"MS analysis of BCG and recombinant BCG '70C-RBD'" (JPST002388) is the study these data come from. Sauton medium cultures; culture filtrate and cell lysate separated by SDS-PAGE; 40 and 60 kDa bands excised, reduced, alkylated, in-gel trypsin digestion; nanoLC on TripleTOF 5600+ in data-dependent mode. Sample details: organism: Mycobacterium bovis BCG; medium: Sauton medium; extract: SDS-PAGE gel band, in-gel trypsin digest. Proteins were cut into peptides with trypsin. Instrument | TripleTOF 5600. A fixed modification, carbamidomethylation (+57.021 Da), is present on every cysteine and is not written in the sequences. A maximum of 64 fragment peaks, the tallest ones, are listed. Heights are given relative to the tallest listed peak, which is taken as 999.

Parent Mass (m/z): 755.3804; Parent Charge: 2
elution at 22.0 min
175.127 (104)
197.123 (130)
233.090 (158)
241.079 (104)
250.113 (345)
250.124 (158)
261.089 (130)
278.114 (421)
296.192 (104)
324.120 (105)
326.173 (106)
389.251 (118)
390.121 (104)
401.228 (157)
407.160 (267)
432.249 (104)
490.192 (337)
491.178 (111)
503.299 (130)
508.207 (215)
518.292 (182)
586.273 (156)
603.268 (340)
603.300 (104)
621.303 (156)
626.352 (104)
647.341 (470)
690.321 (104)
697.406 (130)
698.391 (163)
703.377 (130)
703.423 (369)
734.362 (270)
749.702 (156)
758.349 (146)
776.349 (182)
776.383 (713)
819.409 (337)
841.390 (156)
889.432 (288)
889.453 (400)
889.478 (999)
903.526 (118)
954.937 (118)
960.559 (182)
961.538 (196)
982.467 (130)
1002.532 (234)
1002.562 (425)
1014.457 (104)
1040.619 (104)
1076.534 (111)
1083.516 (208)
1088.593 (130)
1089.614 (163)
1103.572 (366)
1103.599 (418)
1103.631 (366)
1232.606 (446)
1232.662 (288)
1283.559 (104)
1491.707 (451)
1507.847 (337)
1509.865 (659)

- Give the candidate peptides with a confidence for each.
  {"NYETIIEEETLR": "strong"}

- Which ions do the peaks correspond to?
  - b2-NH3, 261.09
- b2, 278.11
- y3, 389.25
- b3, 407.16
- b4-H2O, 490.19
- b4-NH3, 491.18
- b4, 508.21
- y4, 518.29
- b5-H2O, 603.27
- y5, 647.34
- b6, 734.36
- y6, 776.38
- y7, 889.45
- y8, 1002.53
- y9, 1103.60

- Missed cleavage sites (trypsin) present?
  No.